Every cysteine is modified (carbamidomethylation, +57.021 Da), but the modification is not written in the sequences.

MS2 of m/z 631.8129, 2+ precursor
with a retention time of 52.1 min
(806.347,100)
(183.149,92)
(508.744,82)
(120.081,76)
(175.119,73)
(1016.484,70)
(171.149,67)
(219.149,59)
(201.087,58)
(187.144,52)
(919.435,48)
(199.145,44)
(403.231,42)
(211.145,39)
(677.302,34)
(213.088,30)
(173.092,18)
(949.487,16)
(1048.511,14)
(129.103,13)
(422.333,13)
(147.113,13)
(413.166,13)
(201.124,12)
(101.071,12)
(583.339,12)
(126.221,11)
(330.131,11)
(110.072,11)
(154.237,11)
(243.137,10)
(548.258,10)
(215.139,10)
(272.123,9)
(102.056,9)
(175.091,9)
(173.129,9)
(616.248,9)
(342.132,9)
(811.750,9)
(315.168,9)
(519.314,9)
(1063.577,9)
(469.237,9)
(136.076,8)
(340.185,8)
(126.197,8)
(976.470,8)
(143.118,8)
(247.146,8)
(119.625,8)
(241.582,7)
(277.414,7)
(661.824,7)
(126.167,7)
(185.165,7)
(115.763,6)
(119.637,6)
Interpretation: FVPLEEMQNR, probability 0.99
Monoisotopic mass: 1261.6125 Da
Bonds covered: 6 of 9
Source protein: AaRS-interacting multifunctional protein 1 (AIMP1, A1Z7K8)
Residues whose order the peaks leave open: F1-V2, M7-N9
Fragment annotation:
  175.119 y1
  548.258 y4
  677.302 y5
  806.347 y6
  919.435 y7
  1016.484 y8
  508.744 y8 2+
  247.146 b2
  219.149 a2
  183.149 int PL-CO
  211.145 int PL
  340.185 int PLE
  101.071 immonium Q
  102.056 immonium E
  120.081 immonium F

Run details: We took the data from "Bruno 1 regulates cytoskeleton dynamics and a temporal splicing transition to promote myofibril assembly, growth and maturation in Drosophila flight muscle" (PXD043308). The sample under study is from Drosophila melanogaster. The sample: material: flight muscle. For digestion, trypsin was used. Setup: Q Exactive HF, HCD.